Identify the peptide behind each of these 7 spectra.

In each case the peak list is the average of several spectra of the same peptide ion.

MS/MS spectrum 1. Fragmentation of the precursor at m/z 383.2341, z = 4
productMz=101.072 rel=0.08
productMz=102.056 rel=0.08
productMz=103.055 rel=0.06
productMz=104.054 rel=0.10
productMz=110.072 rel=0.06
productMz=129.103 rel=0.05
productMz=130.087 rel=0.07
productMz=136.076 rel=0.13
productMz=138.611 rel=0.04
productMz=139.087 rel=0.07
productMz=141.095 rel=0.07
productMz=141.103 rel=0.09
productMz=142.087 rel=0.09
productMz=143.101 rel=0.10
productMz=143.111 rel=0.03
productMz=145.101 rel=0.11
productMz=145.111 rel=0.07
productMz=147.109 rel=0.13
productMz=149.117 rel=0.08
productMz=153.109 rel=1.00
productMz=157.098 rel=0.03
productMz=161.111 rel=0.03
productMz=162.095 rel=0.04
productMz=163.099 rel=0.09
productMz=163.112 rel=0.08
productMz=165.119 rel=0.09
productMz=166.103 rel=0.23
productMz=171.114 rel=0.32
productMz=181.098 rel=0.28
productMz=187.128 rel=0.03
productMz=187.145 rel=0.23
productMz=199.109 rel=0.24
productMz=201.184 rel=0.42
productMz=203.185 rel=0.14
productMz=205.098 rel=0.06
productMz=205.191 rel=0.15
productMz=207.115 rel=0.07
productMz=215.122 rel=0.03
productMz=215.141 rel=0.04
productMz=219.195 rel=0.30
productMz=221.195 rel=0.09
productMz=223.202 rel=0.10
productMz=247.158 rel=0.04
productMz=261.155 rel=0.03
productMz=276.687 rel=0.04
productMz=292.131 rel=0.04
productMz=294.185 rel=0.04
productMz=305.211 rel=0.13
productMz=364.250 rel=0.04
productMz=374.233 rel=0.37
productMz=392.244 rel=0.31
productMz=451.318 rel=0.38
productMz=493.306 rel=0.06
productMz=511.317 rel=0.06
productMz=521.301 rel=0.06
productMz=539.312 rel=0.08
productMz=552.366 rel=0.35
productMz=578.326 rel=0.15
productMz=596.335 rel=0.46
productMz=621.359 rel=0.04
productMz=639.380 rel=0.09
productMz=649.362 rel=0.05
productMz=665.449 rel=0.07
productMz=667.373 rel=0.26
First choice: [iTRAQ8plex]-SFGAPTITK[iTRAQ8plex] (confident, 99%)
Theoretical neutral mass: 1528.9075 Da | Bond coverage: 7 of 8
Peak assignments: {"276.687": "y2^2", "305.211": "cleaved tag", "364.250": "a1", "392.244": "b1", "451.318": "y1", "511.317": "a2", "521.301": "b2-18", "539.312": "b2", "552.366": "y2", "578.326": "b3-18", "596.335": "b3", "639.380": "a4", "649.362": "b4-18", "665.449": "y3", "667.373": "b4"}

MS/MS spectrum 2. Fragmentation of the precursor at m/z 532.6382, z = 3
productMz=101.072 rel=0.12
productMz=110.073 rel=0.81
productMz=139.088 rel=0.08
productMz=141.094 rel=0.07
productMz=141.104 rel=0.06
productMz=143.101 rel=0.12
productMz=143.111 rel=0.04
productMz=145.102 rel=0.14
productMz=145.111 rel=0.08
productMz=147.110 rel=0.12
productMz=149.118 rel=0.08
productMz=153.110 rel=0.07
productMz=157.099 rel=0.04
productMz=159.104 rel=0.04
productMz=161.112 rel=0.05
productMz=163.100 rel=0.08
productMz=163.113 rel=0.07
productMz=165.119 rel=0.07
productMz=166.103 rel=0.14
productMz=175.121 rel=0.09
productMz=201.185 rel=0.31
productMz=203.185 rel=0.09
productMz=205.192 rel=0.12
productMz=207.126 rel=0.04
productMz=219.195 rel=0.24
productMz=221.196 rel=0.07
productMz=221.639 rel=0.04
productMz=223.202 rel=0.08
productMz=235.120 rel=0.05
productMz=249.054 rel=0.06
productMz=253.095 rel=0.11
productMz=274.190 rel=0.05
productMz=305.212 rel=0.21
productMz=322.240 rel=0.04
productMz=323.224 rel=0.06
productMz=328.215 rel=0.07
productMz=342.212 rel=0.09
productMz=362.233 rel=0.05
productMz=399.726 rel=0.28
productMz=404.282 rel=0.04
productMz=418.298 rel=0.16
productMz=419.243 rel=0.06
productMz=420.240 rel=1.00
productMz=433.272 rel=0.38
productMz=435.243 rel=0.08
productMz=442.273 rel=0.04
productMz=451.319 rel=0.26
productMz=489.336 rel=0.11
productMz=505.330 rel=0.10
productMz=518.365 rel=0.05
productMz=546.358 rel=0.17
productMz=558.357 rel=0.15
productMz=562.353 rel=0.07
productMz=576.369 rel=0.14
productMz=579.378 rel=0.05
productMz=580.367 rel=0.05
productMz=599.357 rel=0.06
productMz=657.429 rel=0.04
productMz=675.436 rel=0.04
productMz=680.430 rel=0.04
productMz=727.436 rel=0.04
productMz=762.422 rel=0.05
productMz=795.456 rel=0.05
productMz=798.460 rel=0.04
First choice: [iTRAQ8plex]-QIHDAFEK[iTRAQ8plex] (confident, 99%)
Theoretical neutral mass: 1594.8929 Da | Bond coverage: 7 of 7
Peak assignments: {"101.072": "immonium Q", "110.073": "immonium H", "305.212": "cleaved tag", "342.212": "b3^2", "399.726": "b4^2", "433.272": "b1", "435.243": "b5^2", "451.319": "y1", "518.365": "a2", "546.358": "b2", "562.353": "y2-18", "580.367": "y2", "727.436": "y3", "798.460": "b4"}

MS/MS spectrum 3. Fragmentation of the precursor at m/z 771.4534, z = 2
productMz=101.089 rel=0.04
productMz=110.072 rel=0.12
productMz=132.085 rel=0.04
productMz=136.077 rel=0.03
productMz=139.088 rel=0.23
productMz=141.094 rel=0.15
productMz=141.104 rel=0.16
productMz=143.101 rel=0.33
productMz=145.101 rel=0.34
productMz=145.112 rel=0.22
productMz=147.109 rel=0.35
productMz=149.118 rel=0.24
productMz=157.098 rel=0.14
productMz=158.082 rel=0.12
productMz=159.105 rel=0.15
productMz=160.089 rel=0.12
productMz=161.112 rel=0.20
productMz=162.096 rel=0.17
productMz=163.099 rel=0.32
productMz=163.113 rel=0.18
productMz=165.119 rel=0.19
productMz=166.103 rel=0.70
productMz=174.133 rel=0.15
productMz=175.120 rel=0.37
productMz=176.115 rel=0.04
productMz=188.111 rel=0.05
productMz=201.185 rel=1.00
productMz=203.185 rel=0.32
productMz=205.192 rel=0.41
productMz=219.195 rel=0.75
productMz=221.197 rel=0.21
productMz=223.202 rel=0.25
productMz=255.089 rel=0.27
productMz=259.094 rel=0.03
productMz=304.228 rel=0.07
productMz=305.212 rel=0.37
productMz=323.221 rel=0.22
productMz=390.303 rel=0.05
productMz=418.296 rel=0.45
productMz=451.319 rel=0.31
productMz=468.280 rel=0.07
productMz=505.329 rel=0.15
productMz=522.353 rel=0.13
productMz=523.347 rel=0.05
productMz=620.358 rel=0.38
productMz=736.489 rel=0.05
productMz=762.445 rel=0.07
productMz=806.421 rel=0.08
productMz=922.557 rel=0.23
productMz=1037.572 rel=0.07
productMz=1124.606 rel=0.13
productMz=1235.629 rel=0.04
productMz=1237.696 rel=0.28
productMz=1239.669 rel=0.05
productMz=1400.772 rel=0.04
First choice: [iTRAQ8plex]-LSN[Deamidated]GELTAK[iTRAQ8plex] (confident, 99%)
Theoretical neutral mass: 1540.8922 Da | Bond coverage: 6 of 8
Peak assignments: {"305.212": "cleaved tag", "390.303": "a1", "418.296": "b1", "451.319": "y1", "505.329": "b2", "522.353": "y2", "620.358": "b3", "736.489": "y4", "762.445": "prec-18^2", "806.421": "b5", "922.557": "y6", "1037.572": "y7", "1124.606": "y8"}

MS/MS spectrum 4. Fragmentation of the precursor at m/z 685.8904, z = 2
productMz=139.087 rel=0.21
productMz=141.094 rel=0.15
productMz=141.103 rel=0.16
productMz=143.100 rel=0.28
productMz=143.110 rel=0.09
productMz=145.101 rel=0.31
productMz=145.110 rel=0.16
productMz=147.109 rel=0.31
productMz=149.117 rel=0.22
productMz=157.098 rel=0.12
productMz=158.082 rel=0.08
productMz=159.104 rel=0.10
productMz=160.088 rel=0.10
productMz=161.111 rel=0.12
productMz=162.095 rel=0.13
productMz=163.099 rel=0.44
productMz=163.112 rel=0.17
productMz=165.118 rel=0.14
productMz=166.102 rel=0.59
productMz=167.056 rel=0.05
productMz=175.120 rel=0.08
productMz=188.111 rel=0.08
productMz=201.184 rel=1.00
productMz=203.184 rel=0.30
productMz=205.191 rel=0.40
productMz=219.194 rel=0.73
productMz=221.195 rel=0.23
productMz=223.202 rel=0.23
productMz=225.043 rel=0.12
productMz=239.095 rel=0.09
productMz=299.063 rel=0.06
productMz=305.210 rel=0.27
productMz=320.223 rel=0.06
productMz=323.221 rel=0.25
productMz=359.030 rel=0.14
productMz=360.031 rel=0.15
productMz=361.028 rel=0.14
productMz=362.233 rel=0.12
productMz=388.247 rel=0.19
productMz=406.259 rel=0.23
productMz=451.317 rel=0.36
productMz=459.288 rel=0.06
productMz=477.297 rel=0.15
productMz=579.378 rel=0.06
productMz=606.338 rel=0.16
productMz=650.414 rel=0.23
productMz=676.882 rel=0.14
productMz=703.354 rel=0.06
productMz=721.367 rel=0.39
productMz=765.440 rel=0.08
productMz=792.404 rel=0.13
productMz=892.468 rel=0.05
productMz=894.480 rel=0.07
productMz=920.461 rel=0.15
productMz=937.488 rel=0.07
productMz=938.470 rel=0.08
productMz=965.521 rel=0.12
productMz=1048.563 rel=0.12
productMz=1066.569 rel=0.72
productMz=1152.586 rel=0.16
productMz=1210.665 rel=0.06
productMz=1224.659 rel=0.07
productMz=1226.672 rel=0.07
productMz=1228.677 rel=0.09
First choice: [iTRAQ8plex]-TAEDAQK[iTRAQ8plex] (confident, 99%)
Theoretical neutral mass: 1369.7663 Da | Bond coverage: 6 of 6
Peak assignments: {"305.210": "cleaved tag", "406.259": "b1", "451.317": "y1", "459.288": "b2-18", "477.297": "b2", "579.378": "y2", "606.338": "b3", "650.414": "y3", "676.882": "prec-18^2", "703.354": "b4-18", "721.367": "b4", "765.440": "y4", "792.404": "b5", "892.468": "a6", "894.480": "y5", "920.461": "b6", "965.521": "y6"}

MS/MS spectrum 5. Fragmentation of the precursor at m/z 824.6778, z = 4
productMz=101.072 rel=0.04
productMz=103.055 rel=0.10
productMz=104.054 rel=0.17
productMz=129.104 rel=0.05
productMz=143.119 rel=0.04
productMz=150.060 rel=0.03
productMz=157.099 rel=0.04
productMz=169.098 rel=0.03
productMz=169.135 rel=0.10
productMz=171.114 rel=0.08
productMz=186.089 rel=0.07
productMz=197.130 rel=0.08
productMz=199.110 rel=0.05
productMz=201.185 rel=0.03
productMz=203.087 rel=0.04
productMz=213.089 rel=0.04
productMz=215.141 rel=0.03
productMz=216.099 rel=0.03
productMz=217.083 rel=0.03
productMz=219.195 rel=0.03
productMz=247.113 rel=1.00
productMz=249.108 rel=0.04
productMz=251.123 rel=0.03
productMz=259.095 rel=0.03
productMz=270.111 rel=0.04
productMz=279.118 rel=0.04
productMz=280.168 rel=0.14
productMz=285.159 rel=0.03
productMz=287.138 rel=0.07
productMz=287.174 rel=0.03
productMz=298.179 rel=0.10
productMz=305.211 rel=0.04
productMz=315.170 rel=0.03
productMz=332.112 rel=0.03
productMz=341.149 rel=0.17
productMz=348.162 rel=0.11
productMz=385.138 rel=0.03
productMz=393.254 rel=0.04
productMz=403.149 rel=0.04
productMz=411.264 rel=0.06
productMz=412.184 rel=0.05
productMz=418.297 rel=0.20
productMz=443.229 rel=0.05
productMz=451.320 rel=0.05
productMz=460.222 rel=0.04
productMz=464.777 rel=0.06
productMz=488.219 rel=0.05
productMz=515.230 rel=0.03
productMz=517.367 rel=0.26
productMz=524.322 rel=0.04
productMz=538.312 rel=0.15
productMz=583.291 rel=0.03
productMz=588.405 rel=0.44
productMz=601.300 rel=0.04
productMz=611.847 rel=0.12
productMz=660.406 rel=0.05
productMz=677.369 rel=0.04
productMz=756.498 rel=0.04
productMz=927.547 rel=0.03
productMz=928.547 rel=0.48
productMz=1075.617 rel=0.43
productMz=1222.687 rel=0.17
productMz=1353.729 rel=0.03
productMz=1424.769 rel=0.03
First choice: [iTRAQ8plex]-LVAPAGDFFMAVADDTPVTLISAGVGQTPM (probable, 90%)
Theoretical neutral mass: 3294.6823 Da | Bond coverage: 12 of 29
Peak assignments: {"101.072": "immonium Q", "104.054": "immonium M", "129.104": "int. GV-28", "143.119": "int. VA-28", "150.060": "y1", "157.099": "int. GV", "169.098": "int. AP", "169.135": "int. PV-28", "171.114": "int. VA", "186.089": "int. GQ", "197.130": "int. PV", "199.110": "int. TP", "203.087": "int. MA", "215.141": "int. TL", "216.099": "int. SAG", "217.083": "int. DT", "247.113": "y2", "251.123": "int. FM-28", "279.118": "int. FM", "280.168": "int. TPV-18", "285.159": "int. VGQ", "287.138": "int. GQT", "298.179": "int. TPV", "305.211": "cleaved tag", "315.170": "int. SAGV", "332.112": "int. DDT", "341.149": "int. PAGD", "348.162": "y3", "403.149": "int. ADDT", "411.264": "int. PVTL", "418.297": "b1", "488.219": "int. PAGDF", "515.230": "y5-18", "517.367": "b2", "588.405": "b3", "756.498": "b5", "928.547": "b7", "1075.617": "b8", "1222.687": "b9", "1353.729": "b10", "1424.769": "b11"}

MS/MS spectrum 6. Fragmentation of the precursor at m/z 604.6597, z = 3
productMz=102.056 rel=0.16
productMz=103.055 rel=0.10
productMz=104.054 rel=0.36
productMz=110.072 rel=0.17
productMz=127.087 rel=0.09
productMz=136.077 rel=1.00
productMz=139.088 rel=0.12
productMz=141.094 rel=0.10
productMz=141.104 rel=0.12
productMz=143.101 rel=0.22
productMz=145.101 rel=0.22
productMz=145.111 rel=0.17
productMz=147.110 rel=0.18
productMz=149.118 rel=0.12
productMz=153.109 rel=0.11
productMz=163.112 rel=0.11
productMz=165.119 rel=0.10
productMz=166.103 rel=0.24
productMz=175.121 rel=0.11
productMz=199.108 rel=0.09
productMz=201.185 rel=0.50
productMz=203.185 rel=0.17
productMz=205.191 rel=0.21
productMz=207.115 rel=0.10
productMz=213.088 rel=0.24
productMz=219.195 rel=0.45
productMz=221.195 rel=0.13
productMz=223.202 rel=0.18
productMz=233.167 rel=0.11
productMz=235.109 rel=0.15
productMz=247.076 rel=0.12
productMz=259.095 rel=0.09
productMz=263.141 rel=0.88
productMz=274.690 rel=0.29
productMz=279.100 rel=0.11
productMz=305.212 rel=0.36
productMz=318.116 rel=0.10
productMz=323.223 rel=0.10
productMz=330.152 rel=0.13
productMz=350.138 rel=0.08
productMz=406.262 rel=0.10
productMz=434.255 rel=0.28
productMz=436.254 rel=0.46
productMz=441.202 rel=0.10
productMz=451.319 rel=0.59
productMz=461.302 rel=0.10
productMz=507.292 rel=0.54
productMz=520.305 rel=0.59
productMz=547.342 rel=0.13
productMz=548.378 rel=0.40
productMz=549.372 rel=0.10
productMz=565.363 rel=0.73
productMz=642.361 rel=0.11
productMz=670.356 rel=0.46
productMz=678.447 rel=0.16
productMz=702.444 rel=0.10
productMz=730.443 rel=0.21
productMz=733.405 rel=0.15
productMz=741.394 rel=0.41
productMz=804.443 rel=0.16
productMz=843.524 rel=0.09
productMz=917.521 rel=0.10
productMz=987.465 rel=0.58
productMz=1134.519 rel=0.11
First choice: [iTRAQ8plex]-MAYAMDFINK[iTRAQ8plex] (confident, 99%)
Theoretical neutral mass: 1810.9571 Da | Bond coverage: 8 of 9
Peak assignments: {"104.054": "immonium M", "136.077": "immonium Y", "305.212": "cleaved tag", "318.116": "int. AMD", "436.254": "b1", "451.319": "y1", "507.292": "b2", "565.363": "y2", "642.361": "a3", "670.356": "b3", "678.447": "y3", "741.394": "b4", "987.465": "b6"}

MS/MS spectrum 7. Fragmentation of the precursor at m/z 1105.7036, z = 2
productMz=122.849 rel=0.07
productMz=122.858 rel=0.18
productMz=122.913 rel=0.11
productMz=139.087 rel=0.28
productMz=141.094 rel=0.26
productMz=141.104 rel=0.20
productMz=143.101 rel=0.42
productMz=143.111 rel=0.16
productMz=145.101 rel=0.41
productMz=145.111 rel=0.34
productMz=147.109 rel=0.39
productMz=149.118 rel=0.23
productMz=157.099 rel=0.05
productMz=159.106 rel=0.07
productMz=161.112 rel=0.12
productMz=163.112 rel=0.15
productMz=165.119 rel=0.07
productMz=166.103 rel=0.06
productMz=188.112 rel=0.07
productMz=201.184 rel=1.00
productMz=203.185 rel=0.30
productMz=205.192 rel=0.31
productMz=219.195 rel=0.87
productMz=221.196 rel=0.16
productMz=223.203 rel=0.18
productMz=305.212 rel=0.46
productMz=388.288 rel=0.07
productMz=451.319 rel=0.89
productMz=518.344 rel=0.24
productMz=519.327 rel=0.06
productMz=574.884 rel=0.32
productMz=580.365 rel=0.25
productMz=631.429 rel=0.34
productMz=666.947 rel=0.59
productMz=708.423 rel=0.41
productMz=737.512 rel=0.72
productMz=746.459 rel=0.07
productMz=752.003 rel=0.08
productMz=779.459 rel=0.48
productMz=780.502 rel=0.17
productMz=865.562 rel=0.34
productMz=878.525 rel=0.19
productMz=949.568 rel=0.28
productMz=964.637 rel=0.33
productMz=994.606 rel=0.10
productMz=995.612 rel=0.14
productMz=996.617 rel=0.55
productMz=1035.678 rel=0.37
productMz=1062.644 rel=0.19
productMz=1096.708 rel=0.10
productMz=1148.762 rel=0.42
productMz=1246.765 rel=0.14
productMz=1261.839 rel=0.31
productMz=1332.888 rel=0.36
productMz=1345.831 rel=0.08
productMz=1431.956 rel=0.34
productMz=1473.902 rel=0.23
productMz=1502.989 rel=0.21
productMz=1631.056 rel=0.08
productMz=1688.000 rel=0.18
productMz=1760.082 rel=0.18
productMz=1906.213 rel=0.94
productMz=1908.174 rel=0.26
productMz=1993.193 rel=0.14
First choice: [iTRAQ8plex]-K[iTRAQ8plex]QVAILAVAGAEK[iTRAQ8plex] (confident, 99%)
Theoretical neutral mass: 2209.3926 Da | Bond coverage: 12 of 12
Peak assignments: {"305.212": "cleaved tag", "451.319": "y1", "580.365": "y2", "631.429": "b6^2", "666.947": "b7^2", "708.423": "y4", "737.512": "b1", "752.003": "b9^2", "779.459": "y5", "780.502": "b10^2", "865.562": "b2", "878.525": "y6", "949.568": "y7", "964.637": "b3", "1035.678": "b4", "1062.644": "y8", "1096.708": "prec-18^2", "1148.762": "b5", "1246.765": "y10", "1261.839": "b6", "1332.888": "b7", "1345.831": "y11", "1431.956": "b8", "1473.902": "y12", "1502.989": "b9", "1631.056": "b11", "1760.082": "b12"}

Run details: The analysed material came from Escherichia coli. The experiment used HCD for fragmentation.